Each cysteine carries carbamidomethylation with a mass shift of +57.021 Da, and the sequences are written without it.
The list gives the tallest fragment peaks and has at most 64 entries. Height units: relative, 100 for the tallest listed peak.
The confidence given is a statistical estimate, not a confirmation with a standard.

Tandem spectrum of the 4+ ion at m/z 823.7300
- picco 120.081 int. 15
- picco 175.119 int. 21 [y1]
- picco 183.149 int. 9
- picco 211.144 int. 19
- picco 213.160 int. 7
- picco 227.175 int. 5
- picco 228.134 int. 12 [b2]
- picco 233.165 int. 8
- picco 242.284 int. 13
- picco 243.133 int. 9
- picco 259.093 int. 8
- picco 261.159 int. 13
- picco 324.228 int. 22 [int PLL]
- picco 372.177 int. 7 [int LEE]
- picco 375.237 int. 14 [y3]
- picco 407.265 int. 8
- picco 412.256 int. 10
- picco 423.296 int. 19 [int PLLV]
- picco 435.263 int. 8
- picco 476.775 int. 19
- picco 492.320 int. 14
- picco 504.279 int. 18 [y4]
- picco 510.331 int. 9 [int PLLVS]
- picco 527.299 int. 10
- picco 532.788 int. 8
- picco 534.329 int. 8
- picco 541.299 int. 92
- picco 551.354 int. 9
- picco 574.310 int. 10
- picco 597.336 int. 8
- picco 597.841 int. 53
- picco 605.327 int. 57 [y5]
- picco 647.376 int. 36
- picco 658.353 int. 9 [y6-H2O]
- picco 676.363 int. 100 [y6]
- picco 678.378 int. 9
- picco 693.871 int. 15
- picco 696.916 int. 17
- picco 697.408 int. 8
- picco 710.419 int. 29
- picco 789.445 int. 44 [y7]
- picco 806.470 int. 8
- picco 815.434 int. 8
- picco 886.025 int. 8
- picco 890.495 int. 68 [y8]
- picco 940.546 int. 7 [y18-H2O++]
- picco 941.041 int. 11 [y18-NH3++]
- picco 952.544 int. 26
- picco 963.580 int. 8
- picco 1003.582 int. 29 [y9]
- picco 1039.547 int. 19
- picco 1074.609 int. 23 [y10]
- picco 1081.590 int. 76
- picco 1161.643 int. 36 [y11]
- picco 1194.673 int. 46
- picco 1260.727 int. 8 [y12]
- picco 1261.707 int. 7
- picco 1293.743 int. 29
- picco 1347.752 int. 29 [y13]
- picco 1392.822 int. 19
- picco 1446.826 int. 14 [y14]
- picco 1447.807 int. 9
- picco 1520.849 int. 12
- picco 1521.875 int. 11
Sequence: (ac)-KGGISNILEELVVQPLLVSVSALTLATETVR
Match confidence: 0.99
Other candidates: nothing close
Modifications: acetylation on the N-terminus
Precursor mass error: +6.3 ppm
From protein: T-complex protein 1 subunit delta (CCT4, P50991)
Position in protein: 497-527
Neutral mass: 3290.891 Da
Order not fixed by the main ion series: K1-G2, G3-L17, T29-V30

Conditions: The sample material stems from Homo sapiens. Digestion of the proteins employed trypsin. Fragmented by HCD.